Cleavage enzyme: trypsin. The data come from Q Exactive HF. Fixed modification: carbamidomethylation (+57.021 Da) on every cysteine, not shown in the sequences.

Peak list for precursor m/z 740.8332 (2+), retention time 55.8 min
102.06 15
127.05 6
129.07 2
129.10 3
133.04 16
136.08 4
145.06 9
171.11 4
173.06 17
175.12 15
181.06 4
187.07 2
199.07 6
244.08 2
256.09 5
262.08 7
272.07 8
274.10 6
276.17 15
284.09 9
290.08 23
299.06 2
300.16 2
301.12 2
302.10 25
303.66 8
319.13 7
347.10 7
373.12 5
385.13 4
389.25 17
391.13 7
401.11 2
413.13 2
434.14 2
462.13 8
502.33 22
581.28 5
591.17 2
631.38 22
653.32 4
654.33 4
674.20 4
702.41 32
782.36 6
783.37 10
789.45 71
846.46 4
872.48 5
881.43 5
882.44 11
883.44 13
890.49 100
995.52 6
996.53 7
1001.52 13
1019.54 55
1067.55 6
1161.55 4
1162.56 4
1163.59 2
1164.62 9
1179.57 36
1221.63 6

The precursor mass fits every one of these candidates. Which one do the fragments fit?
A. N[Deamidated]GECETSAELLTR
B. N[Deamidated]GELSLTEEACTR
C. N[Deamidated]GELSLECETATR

N[Deamidated]GECETSAELLTR, listed as A.

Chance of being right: 0.98
Ion assignments: 102.06 [immonium E] | 133.04 [immonium C(cam)] | 145.06 [a2] | 173.06 [b2] | 175.12 [y1] | 187.07 [internal GE] | 262.08 [internal EC-CO] | 272.07 [internal EC-H2O] | 274.10 [a3] | 276.17 [y2] | 284.09 [b3-H2O] | 290.08 [internal EC] | 302.10 [b3] | 347.10 [internal GEC] | 373.12 [internal CET-H2O] | 389.25 [y3] | 391.13 [internal CET] | 434.14 [a4] | 462.13 [b4] | 502.33 [y4] | 581.28 [y10-H2O++] | 591.17 [b5] | 631.38 [y5] | 674.20 [b6-H2O] | 702.41 [y6] | 789.45 [y7] | 872.48 [y8-H2O] | 890.49 [y8] | 1001.52 [y9-H2O] | 1019.54 [y9] | 1161.55 [y10-H2O] | 1162.56 [y10-H2O isotope] | 1179.57 [y10]